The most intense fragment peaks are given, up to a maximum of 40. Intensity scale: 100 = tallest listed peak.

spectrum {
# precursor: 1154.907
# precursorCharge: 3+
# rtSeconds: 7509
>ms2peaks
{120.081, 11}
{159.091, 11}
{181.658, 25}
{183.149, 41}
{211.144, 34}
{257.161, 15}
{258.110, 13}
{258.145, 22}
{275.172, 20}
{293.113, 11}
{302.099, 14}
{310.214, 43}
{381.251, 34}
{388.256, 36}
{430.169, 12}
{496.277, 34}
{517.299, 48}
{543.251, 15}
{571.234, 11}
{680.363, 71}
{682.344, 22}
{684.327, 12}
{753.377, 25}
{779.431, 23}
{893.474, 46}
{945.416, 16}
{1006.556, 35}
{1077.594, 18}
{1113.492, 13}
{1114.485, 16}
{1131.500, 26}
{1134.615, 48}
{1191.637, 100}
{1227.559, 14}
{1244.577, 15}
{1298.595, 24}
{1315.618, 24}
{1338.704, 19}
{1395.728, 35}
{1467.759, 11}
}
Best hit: IEGDTSVENWLAPIVADGEAGFGGALNVYELQK
How sure: 0.99
PTMs: none
Formula: C155H236N38O52
Calculated monoisotopic mass: 3461.6991 Da
Matched intensity: 88%
Bonds covered: 16 of 32
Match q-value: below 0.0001
Labelled peaks: 120.081 = F immonium | 159.091 = W immonium | 183.149 = PI-CO internal | 211.144 = PI internal | 257.161 = y2-H2O | 258.110 = GEA internal | 258.145 = y2-NH3 | 275.172 = y2 | 293.113 = YE internal | 302.099 = EGD internal | 310.214 = PIV internal | 381.251 = APIV internal | 388.256 = y3 | 430.169 = ENW internal | 496.277 = PIVAD internal | 517.299 = y4 | 680.363 = y5 | 684.327 = b7-H2O | 779.431 = y6 | 893.474 = y7 | 945.416 = b9 | 1006.556 = y8 | 1077.594 = y9 | 1113.492 = b10-H2O | 1131.500 = b10 | 1134.615 = y10 | 1191.637 = y11 | 1227.559 = b11-NH3 | 1244.577 = b11 | 1298.595 = b12-NH3 | 1315.618 = b12 | 1338.704 = y12 | 1395.728 = y13

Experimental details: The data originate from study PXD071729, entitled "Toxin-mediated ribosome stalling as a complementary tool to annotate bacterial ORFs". The sample was obtained from Mycobacterium tuberculosis H37Rv. The study uses induction of the ribosome-stalling toxin VapC4 in Mycobacterium tuberculosis to find newly synthesized proteins and help annotate open reading frames. A vapC4 expression plasmid was induced (or not) with anhydrotetracycline in a parental strain and a vapBC4 deletion strain, and nascent proteins were labelled and enriched. The digestion used trypsin. The instrument in this experiment was Orbitrap Eclipse.